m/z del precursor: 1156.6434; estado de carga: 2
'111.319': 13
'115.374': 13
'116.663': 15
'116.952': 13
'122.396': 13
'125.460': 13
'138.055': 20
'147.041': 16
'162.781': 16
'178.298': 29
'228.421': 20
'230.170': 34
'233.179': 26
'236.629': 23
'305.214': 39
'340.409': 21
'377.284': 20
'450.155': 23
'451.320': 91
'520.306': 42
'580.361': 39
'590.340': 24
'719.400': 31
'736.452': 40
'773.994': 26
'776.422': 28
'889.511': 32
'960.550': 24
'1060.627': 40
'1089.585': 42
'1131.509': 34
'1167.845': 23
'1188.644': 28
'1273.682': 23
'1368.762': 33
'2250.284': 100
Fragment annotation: y1 (451.320) | y2 (580.361) | y4 (736.452) | b3 (520.306) | b5 (719.400) | b6 (776.422) | b7 (889.511) | b8 (960.550) | b9 (1089.585) | b10 (1188.644) | y8-CH4SO (1060.627) | intact tag (305.214)
Peptide call: (+304.21)-SGAAQGLAEVM(+15.99)AGLGVEK(+304.21)
Estimated confidence: 0.99
Calculated monoisotopic mass: 2311.2703 Da | Precursor mass error: +0.9 ppm | Share of listed intensity explained: 45% | Cleavages seen: 10 of 17 | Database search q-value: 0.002 | Residues the ladder does not order: S1-A3, A4-Q5, M11-L14, G15-V16

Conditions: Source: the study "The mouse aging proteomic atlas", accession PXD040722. Derived from Mus musculus. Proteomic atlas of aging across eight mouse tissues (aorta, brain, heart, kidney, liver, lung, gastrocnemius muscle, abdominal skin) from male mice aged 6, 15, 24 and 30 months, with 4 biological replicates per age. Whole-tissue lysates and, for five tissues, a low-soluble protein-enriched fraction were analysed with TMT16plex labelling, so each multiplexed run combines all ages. Sample conditions: strain: C57BL/6J; genotype: wild type; mixed in run: ages 6, 15, 24 and 30 months. Peptides were generated by digestion with trypsin. Instrument of acquisition: Orbitrap Fusion Lumos.